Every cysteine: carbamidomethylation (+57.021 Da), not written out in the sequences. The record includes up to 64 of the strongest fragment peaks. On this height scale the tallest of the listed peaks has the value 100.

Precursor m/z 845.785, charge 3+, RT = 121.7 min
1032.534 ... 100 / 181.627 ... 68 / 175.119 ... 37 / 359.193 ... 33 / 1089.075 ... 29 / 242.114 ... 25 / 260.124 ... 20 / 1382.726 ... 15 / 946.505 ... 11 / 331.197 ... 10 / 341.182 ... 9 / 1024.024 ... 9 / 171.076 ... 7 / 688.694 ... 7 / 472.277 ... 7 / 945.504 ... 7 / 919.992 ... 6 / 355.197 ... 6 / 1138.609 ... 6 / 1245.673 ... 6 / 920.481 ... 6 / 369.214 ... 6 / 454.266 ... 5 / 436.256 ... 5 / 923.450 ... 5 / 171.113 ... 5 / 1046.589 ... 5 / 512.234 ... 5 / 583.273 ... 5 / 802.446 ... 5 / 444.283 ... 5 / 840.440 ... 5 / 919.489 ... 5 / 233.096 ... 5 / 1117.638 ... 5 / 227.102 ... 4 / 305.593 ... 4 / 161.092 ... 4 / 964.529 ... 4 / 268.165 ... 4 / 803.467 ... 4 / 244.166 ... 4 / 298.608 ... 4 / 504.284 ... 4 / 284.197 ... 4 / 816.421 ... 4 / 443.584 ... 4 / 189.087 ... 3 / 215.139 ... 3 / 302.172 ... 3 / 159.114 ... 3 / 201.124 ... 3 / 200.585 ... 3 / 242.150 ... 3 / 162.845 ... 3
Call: STAVLPEGIDAVHEALESLESVLR
How sure: good, 90%
Calculated monoisotopic mass: 2534.3228 Da
Backbone bonds with an ion: 9 of 23
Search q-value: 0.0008
Order not fixed by the main ion series: S1-T2, P6-E7, G8-V12, E14-E17, S18-L23
Peak assignments: 161.092 = a2+, 171.076 = b2-H2O+, 171.113 = int. AV, 175.119 = y1+, 189.087 = b2+, 201.124 = int. SL, 227.102 = int. PE, 242.114 = b3-H2O+, 260.124 = b3+, 284.197 = int. AVL, 331.197 = a4+, 341.182 = b4-H2O+, 359.193 = b4+, 444.283 = a5+, 454.266 = b5-H2O+, 472.277 = b5+, 512.234 = int. PEGID, 583.273 = int. PEGIDA, 803.467 = y7+, 919.489 = y17++, 919.992 = y17++ isotope, 1024.024 = y19-NH3++, 1032.534 = y19++, 1089.075 = y20++, 1138.609 = y21++, 1245.673 = y11+, 1382.726 = y12+

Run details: In terms of species, the sample is from Cricetulus griseus. Conditions of this sample: strain: CHO-K1GS (non-antibody producing); material: cell pellet; medium: CD FortiCHO with 4 mM L-glutamine; treatment: cycloheximide before harvest; dose: 100 µg/ml for 5 min; time: 96 h (exponential phase). Proteins were proteolysed with trypsin. Tandem mass spectra were obtained on Orbitrap Eclipse by means of HCD fragmentation.